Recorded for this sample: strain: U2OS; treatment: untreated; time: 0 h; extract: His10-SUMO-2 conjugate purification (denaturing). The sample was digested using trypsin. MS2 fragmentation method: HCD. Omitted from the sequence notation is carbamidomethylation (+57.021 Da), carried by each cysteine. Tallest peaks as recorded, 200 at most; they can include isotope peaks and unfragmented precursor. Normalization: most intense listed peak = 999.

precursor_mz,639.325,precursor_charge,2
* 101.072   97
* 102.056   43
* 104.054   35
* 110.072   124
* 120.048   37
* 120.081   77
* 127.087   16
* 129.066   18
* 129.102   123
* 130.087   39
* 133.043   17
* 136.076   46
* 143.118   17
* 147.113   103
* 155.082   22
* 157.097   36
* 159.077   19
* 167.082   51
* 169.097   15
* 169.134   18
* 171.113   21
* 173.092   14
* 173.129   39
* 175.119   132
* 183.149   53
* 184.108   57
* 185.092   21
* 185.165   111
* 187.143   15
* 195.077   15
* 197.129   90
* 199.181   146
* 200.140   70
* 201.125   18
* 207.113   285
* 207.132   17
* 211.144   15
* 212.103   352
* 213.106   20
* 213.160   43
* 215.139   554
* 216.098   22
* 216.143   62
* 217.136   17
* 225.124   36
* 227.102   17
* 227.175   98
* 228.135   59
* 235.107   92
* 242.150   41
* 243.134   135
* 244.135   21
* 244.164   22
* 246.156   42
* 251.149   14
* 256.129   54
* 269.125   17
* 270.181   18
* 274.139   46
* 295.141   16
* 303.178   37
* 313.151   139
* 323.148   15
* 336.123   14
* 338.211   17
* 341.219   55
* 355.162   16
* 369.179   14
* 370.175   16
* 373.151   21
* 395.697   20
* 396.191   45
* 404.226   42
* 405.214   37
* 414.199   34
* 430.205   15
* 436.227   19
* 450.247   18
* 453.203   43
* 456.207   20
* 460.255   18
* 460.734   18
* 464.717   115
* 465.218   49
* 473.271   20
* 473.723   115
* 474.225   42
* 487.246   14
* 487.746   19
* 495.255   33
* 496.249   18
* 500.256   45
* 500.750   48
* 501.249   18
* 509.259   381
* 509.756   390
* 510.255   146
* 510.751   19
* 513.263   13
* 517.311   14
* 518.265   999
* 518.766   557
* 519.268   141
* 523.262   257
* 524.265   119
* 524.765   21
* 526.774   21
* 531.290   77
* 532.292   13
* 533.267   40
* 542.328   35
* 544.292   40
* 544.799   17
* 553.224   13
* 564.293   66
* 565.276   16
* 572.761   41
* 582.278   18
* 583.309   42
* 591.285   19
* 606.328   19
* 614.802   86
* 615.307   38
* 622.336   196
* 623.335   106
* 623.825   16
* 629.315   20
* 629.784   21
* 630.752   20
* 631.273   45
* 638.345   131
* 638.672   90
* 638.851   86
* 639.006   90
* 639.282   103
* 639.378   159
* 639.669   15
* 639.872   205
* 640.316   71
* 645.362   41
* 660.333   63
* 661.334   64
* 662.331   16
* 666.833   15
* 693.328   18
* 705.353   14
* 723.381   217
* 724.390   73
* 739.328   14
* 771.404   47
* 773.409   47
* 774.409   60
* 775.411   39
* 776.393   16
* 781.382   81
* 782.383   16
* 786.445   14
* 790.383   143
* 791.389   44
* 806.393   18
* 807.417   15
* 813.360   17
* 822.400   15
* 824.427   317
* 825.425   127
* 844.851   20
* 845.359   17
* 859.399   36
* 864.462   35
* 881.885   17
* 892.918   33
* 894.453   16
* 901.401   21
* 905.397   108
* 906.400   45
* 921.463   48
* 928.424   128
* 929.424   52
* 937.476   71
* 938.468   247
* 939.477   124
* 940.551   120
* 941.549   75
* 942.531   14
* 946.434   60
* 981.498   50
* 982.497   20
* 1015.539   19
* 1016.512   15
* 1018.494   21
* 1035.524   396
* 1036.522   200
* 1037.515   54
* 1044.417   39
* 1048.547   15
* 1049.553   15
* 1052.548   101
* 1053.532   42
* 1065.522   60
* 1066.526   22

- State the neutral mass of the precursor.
  1276.635 Da, which is the difference m/z − 1.00728 multiplied by 2.

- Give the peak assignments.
  y1 +R: 175.119
y3 +NF: 436.227
y4 +S: 523.262
y5 +V: 622.336
y6 +T: 723.381
y7 +T: 824.427
y8 +N: 938.468
y9 +P: 1035.524
y9^2: 518.265
b2 +EI: 243.134
y8-H2O^2: 460.734
y9-NH3: 1018.494
y9-H2O^2: 509.259
y9-NH3^2: 509.756
b2-H2O: 225.124
a1: 102.056
a2: 215.139
int(TV-CO): 173.129
int(IP-CO): 183.149
int(PN-CO): 184.108
int(TV): 201.125
int(IP): 211.144
int(PN): 212.103
int(NT): 216.098
int(PNT-H2O): 295.141
int(PNT): 313.151
int(PNTT): 414.199
Imm-F: 120.081
int(PN)+i: 213.106
a2+i: 216.143
b2+i: 244.135
y9-NH3^2+i: 510.255
y9^2+i: 518.766
y9^2+2i: 519.268
y4+i: 524.265
y5+i: 623.335
y6+i: 724.390
y7+i: 825.425
y8+i: 939.477
y9+i: 1036.522

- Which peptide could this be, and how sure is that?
  * EIPNTTVSNFR: very high, 99%

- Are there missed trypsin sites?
  It has none.

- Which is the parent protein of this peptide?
  Zinc finger protein 462 (ZNF462, Q96JM2), residues 311 to 321.

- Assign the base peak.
  Ion: y9^2. m/z: 518.265. Corresponds to the last 9 residues (PNTTVSNFR), charge 2+.